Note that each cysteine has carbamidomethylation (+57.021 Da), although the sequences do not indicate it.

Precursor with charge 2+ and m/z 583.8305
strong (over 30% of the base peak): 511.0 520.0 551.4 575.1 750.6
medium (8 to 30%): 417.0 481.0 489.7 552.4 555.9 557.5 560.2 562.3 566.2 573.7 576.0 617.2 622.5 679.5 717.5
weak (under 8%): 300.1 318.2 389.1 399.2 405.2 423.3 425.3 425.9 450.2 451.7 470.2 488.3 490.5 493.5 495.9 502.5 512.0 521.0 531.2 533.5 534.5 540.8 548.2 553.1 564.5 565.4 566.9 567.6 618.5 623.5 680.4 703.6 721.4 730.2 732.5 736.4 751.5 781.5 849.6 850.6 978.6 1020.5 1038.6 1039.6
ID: STEVAKTFRK
Posterior probability: 0.99
PTMs: none
Chemical formula: C51H87N15O16
Calculated monoisotopic mass: 1165.6455 Da
Precursor mass error: +0.8 ppm
Share of listed intensity explained: 44%
Bond coverage: 7 of 9
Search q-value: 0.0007
From protein: Plastin-2 (Lcp1, Q61233)
Position in protein: 83-92
Organism: Mus musculus
Stretches of unproven order: S1-T2, F8-R9
Assigned peaks: precursor-H2O^2 575.1, y4 551.4, b9^2 511.0, y6 750.6, y5 679.5, y4 isotope 552.4, b7 717.5, y8-H2O^2 481.0, y8^2 489.7, y7 849.6, b3-H2O 300.1, y5 isotope 680.4, y4-H2O 533.5, y6 isotope 751.5, b5 488.3, b3 318.2, b4-H2O 399.2, y8 978.6, y6-H2O 732.5

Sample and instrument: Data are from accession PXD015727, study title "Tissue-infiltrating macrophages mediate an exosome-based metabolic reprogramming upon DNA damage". Sampled organism(s): Mus musculus. Experimental condition: run type: fraction series; material: bone marrow-derived macrophage conditioned medium; medium: serum-free medium; time: 24 hours culture; extract: SDS-PAGE gel slices, in-gel trypsin digest. Protein digestion was performed with trypsin. Note that the instrument was LTQ Orbitrap. Fragment m/z values are accurate only to about 0.5.